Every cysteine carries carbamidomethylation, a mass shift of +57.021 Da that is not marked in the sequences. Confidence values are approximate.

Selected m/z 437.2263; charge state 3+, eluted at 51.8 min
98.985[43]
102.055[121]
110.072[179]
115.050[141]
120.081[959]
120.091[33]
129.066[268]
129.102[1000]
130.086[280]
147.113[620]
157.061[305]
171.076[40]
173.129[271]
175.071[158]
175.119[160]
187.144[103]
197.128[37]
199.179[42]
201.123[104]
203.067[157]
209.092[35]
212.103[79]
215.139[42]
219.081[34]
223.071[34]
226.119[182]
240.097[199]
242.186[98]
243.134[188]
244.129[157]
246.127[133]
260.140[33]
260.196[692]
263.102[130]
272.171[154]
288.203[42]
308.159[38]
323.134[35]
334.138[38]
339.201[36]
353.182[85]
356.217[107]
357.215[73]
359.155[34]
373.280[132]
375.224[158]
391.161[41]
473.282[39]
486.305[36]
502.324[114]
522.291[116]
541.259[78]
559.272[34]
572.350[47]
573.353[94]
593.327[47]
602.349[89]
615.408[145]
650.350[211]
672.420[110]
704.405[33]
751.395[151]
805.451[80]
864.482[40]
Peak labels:
147.113: y1 +K
260.196: y2 +L
375.224: y3 +D
522.291: y4 +F
593.327: y5 +A
650.350: y6 +G
751.395: y7 +T
864.482: y8 +I
203.067: b2 +SD
559.272: b5 +DKI
129.102: y1-H2O
130.086: y1-NH3
242.186: y2-H2O
357.215: y3-H2O
541.259: b5-H2O
175.071: a2
334.138: int AFD
359.155: int DDK
391.161: int GAFD
120.081: imm(F)
Top candidate: SDDKITGAFDLK, probability 0.99
Mods: none
Elemental formula: C57H92N14O21
Theoretical neutral mass: 1308.6561 Da
Intensity explained: 53%
Bond coverage: 9 of 11
From protein: VWFD domain-containing protein (DPMN_085264, A0A9D3YFR2)
Protein's organism: Dreissena polymorpha

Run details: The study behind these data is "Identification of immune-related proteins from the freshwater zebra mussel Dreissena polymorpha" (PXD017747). Organism: Dreissena polymorpha. Digestion protease: trypsin. Acquired on Q Exactive HF.